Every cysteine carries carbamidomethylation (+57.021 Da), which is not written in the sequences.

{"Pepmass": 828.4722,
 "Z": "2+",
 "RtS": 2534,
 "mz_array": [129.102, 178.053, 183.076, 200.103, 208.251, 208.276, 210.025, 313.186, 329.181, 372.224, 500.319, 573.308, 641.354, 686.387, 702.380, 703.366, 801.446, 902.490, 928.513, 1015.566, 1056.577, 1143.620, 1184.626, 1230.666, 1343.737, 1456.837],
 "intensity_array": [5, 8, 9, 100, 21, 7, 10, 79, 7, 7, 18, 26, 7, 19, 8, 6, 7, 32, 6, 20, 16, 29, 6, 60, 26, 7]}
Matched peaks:
| m/z | ion |
|---|---|
| 129.102 | y1-18 |
| 183.076 | b2-17 |
| 200.103 | b2 |
| 313.186 | b3 |
| 329.181 | internal-ISGA |
| 372.224 | y3 |
| 500.319 | y4 |
| 641.354 | b7 |
| 702.380 | y6 |
| 801.446 | y7 |
| 902.490 | y8 |
| 1015.566 | y9 |
| 1143.620 | y11 |
| 1230.666 | y12 |
| 1343.737 | y13 |
| 1456.837 | y14 |
Candidate: AQIISGAITVSDKPQK
Confidence: near certain
Mods: none | Calculated monoisotopic mass: 1654.9254 Da | Explained intensity: 77% | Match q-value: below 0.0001 | Measured neutral mass: 1654.930 Da | Residues the ladder does not order: A1-Q2, G6-A7, S11-D12, P14-K16

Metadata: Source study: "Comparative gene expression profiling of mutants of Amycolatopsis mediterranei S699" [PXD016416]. This sample is of Amycolatopsis mediterranei S699 origin. Sample conditions: material: cells. Digestion of the proteins employed trypsin. Note that the instrument was Q Exactive.